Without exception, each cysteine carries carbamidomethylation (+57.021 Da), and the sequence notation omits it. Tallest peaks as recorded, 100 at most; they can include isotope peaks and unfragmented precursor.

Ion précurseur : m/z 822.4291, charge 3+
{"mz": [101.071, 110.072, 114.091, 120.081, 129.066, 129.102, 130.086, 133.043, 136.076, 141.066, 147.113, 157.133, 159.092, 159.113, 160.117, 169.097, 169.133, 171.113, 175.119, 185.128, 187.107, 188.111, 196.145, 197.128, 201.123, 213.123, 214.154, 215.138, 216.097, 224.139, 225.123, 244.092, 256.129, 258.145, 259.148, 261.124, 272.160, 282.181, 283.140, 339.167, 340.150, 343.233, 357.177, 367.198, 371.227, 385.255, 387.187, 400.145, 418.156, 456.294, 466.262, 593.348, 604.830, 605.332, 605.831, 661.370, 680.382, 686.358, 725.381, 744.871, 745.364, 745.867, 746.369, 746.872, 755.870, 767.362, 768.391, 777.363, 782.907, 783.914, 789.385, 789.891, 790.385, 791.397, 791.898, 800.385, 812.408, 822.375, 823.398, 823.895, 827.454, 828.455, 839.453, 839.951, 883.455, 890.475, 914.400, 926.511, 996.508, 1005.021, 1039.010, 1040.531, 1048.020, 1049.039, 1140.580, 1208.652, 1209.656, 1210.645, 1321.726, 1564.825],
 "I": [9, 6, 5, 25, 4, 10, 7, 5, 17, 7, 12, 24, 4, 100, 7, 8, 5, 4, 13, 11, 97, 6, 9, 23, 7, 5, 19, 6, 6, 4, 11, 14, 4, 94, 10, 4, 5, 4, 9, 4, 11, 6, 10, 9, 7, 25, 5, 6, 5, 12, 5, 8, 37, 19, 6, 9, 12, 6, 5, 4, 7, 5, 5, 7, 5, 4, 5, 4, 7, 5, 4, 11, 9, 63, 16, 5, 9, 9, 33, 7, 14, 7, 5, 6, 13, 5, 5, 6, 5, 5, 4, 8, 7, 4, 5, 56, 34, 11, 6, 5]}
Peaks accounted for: 175.119 is y1; 385.255 is y3; 456.294 is y4; 593.348 is y5; 680.382 is y6; 827.454 is y7; 926.511 is y8; 1208.652 is y11; 604.830 is y11++; 1321.726 is y12; 661.370 is y12++; 1564.825 is y14; 782.907 is y14++; 839.453 is y15++; 1048.020 is y19++; 187.107 is b2; 258.145 is b3; 371.227 is b4; 1039.010 is y19-H2O++; 169.097 is b2-H2O; 883.455 is b9-H2O; 996.508 is b19-H2O++; 159.113 is a2; 343.233 is a4; 157.133 is internal-AL-CO; 171.113 is internal-VA; 185.128 is internal-AL; 197.128 is internal-TL-H2O; 201.123 is internal-LS; 215.138 is internal-TL; 216.097 is internal-NT; 244.092 is internal-DQ; 272.160 is internal-ALS; 282.181 is internal-LPA; 283.140 is internal-PAN; 357.177 is internal-LDQ; 387.187 is internal-ALSD; 418.156 is internal-SDNT; 101.071 is immonium Q; 110.072 is immonium H; 120.081 is immonium F; 160.117 is a2 13C; 188.111 is b2 13C; 259.148 is b3 13C; 605.332 is y11++ 13C; 605.831 is y11++ 13C2; 828.455 is y7 13C; 839.951 is y15++ 13C; 1209.656 is y11 13C
Top candidate: SVALSDNTLDQLPANVFSHAPLR (99%)
Modifications: none | Explained intensity: 65% | Cleavages seen: 14 of 22 | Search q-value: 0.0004 | Protein match: Leucine-rich alpha-2-glycoprotein isoform X1 (LOC106571173, A0A1S3M888) | Protein positions: 152-174 | Protein's organism: Salmo salar | Order not fixed by the main ion series: S1-V2, S5-T8, D10-Q11, P13-N15, P21-L22

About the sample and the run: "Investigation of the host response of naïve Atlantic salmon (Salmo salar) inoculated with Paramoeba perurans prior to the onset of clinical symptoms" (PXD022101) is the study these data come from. Origin (species): Salmo salar. Recorded for this sample: material: blood serum. Proteins were proteolysed with trypsin. Run on Q Exactive, fragmented with HCD.